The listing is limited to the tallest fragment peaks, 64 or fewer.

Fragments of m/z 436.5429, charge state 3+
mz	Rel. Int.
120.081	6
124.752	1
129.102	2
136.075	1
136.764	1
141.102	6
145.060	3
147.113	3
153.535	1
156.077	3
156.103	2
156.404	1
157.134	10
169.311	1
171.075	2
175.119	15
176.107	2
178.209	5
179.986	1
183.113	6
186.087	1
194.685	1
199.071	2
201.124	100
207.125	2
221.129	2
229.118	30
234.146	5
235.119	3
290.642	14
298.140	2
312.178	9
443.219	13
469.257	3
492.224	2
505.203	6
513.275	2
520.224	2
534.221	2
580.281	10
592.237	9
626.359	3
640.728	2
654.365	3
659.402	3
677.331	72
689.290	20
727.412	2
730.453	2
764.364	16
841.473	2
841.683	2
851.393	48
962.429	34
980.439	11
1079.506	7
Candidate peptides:
#1 DLVESSPHMHR [99%]
Theoretical neutral mass: 1306.6088 Da
Mass error: -1.5 ppm
Matched intensity: 74%
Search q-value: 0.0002
Source protein: Gem-associated protein 5-like (LOC113507272, A0A7E5WYK4)
Location: 378-388
Organism: Trichoplusia ni
Measured neutral mass: 1306.607 Da
Order taken from the database: D1-L2
Assignments: 175.119 y1, 312.178 y2, 443.219 y3, 580.281 y4, 290.642 y4^2, 677.331 y5, 764.364 y6, 851.393 y7, 980.439 y8, 1079.506 y9, 229.118 b2, 962.429 y8-H2O, 201.124 a2, 207.125 PH-CO internal, 235.119 PH internal

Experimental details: Species in the dataset: Spodoptera frugiperda and Trichoplusia ni. Experimental condition: strain: High Five; material: cells; extract: tryptic peptides, high pH reversed-phase prefractionated; method: MaxQuant Andromeda peak list, HCD FTMS. Proteins were cut into peptides with trypsin. Charge deconvolution was applied to those fragments whose charge was readable.